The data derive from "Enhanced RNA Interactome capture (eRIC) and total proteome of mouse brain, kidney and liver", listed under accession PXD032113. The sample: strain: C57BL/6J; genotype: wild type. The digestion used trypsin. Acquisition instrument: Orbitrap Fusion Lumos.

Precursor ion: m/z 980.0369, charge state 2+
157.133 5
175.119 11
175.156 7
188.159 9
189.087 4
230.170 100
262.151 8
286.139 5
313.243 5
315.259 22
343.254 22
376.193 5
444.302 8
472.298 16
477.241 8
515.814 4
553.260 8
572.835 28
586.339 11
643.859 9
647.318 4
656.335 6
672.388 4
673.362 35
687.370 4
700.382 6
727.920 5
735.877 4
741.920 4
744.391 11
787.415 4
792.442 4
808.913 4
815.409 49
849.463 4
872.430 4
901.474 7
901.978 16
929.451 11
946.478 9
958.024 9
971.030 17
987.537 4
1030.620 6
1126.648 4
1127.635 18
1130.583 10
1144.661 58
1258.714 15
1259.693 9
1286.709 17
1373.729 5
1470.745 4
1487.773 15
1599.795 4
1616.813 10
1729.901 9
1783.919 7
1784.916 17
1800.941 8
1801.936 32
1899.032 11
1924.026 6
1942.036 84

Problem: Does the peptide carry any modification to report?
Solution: The answer is yes: a TMT 6/10/11-plex tag on the N-terminus and a TMT 6/10/11-plex tag on K7.

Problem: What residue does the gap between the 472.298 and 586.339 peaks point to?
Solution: Difference 114.041, in line with asparagine (N) (residue mass 114.043).

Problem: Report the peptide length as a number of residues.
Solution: Residues: 13.

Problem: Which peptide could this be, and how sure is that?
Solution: [TMT6plex]-LENNDNK[TMT6plex]PVTNSR
Match probability: 99%
Other candidates: none

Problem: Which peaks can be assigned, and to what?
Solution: 175.12 = y1, 230.17 = intact tag, 262.15 = y2, 315.26 = a1, 343.25 = b1, 376.19 = y3, 444.30 = a2, 472.30 = b2, 477.24 = y4, 515.81 = y7^2, 572.84 = y8^2, 586.34 = b3, 643.86 = b7^2, 656.34 = y6-NH3, 672.39 = a4, 673.36 = y6, 687.37 = y10^2, 700.38 = b4, 735.88 = y11-NH3^2, 741.92 = b9^2, 744.39 = y11^2, 787.42 = a5, 792.44 = b10^2, 808.91 = y12^2, 815.41 = b5, 849.46 = b11^2, 929.45 = b6, 971.03 = prec-H2O^2, 1030.62 = y7, 1126.65 = y8-H2O, 1127.64 = y8-NH3, 1144.66 = y8, 1258.71 = a7, 1259.69 = y9, 1286.71 = b7, 1373.73 = y10, 1470.75 = y11-NH3, 1487.77 = y11, 1599.80 = y12-NH3, 1616.81 = y12

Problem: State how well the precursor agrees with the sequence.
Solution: The computed m/z is 980.0366; the error is therefore +0.3 ppm.

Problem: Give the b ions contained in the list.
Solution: b1, b2, b3, b4, b5, b6, b7, b9, b10 and b11.

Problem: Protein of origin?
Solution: YTH domain-containing family protein 1 (Ythdf1, P59326), residues 494 to 506; it is shared, with other genes numbering 1.